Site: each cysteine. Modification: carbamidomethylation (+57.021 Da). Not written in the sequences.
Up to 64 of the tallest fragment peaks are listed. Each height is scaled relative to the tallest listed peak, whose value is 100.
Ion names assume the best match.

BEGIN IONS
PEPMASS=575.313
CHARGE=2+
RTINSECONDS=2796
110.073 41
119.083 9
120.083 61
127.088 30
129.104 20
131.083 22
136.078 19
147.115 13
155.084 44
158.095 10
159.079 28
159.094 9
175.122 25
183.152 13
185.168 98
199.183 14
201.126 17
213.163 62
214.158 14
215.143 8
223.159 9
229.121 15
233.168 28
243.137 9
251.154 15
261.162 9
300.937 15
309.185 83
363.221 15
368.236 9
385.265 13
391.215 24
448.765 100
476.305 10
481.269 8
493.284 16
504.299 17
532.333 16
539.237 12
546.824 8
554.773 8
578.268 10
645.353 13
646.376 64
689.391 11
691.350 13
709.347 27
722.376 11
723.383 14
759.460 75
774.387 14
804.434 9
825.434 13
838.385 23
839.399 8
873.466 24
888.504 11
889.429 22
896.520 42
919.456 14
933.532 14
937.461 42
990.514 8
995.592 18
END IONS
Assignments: 147.12 = y1 +K | 539.24 = y4 +NM(ox)M | 709.35 = y6 +GI | 838.39 = y7 +E | 937.46 = y8 +V | 213.16 = b2 +VI | 129.10 = y1-H2O | 774.39 = y7-CH4SO | 873.47 = y8-CH4SO | 919.46 = y8-H2O | 185.17 = a2
Peptide call: VIVEGINM(ox)MK
Probability: 55%
Could also be: VIVEGINMM(ox)K (prob. 45%)
Apparently also in the isolation window: GPVHLNFPLR [z=2] - 155.08 = b2 | 175.12 = y1 | 391.22 = b4 | 504.30 = b5 | 532.33 = y4 | 646.38 = y5 | 759.46 = y6 | 896.52 = y7 | 995.59 = y8

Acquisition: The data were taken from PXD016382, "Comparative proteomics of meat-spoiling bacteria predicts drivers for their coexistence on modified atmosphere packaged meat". Recorded for this sample: material: bacterial cells; medium: meat simulation medium; time: exponential growth phase. Digest: trypsin. Acquisition details: instrument Q Exactive HF-X, fragmentation HCD.